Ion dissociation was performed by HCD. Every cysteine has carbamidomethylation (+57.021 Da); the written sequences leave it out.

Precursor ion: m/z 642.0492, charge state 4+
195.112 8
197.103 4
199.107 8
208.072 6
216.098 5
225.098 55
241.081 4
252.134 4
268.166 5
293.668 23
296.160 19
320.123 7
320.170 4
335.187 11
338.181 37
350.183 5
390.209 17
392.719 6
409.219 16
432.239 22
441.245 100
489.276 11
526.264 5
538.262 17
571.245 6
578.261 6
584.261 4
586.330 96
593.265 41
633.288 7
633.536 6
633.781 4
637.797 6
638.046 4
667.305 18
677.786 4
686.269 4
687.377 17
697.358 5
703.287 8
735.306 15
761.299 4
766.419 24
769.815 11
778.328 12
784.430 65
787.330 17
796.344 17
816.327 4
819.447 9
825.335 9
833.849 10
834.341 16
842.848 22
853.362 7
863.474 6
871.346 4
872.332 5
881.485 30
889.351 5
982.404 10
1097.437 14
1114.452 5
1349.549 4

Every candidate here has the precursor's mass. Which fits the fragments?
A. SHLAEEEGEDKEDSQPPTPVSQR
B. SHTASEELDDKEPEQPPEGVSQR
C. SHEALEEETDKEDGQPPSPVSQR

A, which is SHLAEEEGEDKEDSQPPTPVSQR.

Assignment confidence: 99%
Marked peaks:
* 195.112 = internal PP
* 197.103 = a2
* 199.107 = internal PT
* 216.098 = internal SQ
* 225.098 = b2
* 293.668 = y5++
* 296.160 = internal PPT
* 320.170 = b3-H2O
* 335.187 = y6-H2O++
* 338.181 = b3
* 390.209 = y3
* 392.719 = y7++
* 409.219 = b4
* 432.239 = y8-H2O++
* 441.245 = y8++
* 489.276 = y4
* 538.262 = b5
* 586.330 = y5
* 667.305 = b6
* 677.786 = b12++
* 687.377 = y6
* 735.306 = b13++
* 766.419 = y7-H2O
* 769.815 = b14-H2O++
* 778.328 = b7-H2O
* 784.430 = y7
* 796.344 = b7
* 833.849 = b15-H2O++
* 834.341 = b15-NH3++
* 842.848 = b15++
* 853.362 = b8
* 863.474 = y8-H2O
* 881.485 = y8
* 982.404 = b9
* 1097.437 = b10